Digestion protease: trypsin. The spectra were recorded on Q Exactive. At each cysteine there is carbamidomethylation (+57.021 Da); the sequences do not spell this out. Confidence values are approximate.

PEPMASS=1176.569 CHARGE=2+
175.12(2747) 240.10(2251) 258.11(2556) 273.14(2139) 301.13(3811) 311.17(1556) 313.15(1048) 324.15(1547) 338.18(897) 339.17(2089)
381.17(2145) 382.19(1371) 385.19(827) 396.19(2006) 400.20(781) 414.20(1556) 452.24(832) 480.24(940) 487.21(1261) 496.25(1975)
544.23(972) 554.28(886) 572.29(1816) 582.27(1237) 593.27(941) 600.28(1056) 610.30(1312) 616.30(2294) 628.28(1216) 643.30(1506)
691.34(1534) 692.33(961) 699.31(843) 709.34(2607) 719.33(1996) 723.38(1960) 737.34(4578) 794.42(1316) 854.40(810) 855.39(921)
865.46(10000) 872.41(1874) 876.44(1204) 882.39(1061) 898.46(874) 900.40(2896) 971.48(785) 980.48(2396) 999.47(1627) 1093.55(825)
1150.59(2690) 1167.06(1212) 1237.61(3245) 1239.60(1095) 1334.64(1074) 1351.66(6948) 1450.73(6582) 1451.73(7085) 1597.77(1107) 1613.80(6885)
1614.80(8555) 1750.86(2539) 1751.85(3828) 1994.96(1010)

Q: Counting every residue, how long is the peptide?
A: The peptide is 21 residues long.

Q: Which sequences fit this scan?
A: EQVGWHYTNSGIDAALNGTYR
ID confidence: 90%

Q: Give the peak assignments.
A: y8+ = 865.46, y13+ = 1351.66, b6+ = 737.34, HY internal = 301.13, y12+ = 1237.61, b7+ = 900.40, y1+ = 175.12, y11+ = 1150.59, a6+ = 709.34, b2+ = 258.11, y9+ = 980.48, b2-H2O+ = 240.10, GWH internal = 381.17, HY-CO internal = 273.14, b3-H2O+ = 339.17, b4-H2O+ = 396.19, b6-H2O+ = 719.33, y4+ = 496.25, y6+ = 723.38, a7+ = 872.41, b4+ = 414.20, WH internal = 324.15, y7+ = 794.42, y5+ = 610.30, WHY internal = 487.21, b5-H2O+ = 582.27, y15-H2O+ = 1597.77, y13-NH3+ = 1334.64, b7-H2O+ = 882.39, b5+ = 600.28, GWHY internal = 544.23, y5-NH3+ = 593.27, VGWH internal = 480.24, y2+ = 338.18

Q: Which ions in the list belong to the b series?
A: b2, b4, b5, b6 and b7.

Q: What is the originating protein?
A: Putative Nitrite oxidoreductase, alpha subunit (NITMOv2_4028, A0A0K2GIJ0), residues 448 to 468.

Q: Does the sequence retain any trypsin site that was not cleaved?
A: There are none.